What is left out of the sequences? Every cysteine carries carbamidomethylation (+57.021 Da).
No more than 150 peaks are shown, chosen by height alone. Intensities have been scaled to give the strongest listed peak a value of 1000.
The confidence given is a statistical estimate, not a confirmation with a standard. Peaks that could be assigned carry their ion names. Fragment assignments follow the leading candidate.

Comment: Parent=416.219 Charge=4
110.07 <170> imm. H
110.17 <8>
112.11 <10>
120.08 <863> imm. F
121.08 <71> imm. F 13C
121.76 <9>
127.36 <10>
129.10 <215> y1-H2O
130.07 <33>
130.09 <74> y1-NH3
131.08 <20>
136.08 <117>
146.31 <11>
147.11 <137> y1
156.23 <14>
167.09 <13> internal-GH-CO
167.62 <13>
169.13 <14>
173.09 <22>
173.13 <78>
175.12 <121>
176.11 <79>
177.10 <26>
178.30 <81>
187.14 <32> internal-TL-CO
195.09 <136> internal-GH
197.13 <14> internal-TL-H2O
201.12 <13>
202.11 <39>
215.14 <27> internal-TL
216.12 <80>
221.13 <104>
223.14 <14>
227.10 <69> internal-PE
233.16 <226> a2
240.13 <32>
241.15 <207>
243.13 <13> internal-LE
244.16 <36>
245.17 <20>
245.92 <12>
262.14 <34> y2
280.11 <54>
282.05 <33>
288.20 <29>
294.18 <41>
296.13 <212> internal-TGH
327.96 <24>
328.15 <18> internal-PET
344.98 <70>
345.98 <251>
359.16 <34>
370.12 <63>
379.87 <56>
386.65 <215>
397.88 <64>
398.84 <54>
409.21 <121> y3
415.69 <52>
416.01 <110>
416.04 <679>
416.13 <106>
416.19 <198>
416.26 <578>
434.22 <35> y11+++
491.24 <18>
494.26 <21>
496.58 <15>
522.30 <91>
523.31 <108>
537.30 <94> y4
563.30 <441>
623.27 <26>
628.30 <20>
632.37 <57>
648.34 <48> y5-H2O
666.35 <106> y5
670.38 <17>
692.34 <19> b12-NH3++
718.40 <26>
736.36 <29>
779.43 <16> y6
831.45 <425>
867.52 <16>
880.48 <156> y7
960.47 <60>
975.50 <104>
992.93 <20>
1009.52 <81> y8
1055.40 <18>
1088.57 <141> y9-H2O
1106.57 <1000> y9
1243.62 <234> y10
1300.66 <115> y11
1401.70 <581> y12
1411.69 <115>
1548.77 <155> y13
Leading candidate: LFTGHPETLEKFDK
How sure: almost certain
Modified residues: none; Formula: C77H116N18O23; Calculated mass: 1660.8461 Da; Backbone bonds with an ion: 13 of 13; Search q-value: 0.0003; Neutral mass: 1660.847 Da; Order taken from the database: none

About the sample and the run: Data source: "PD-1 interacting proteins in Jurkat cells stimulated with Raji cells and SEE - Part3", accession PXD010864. The origin of the sample is Homo sapiens. Affinity purification-mass spectrometry of Twin-Strep-tagged PD-1 expressed in Jurkat T cells to define the PD-1 interactome after contact with Raji B cells, with or without PD-L1 and the superantigen SEE. Cells were lysed before or 2 and 5 min after contact, with untagged PD-1 Jurkat cells as specificity controls, in three biological replicates. The runs here are peak lists from data-dependent runs used for spectral library building. Sample details: strain: Jurkat T cells with Raji B cells; material: cell lysate; extract: Strep-Tactin affinity purification of PD-1 complexes. Peptides were generated by digestion with trypsin. Spectra were acquired on Orbitrap Fusion Lumos. Processing: isotope clusters collapsed and converted to charge 1; other peaks left as measured.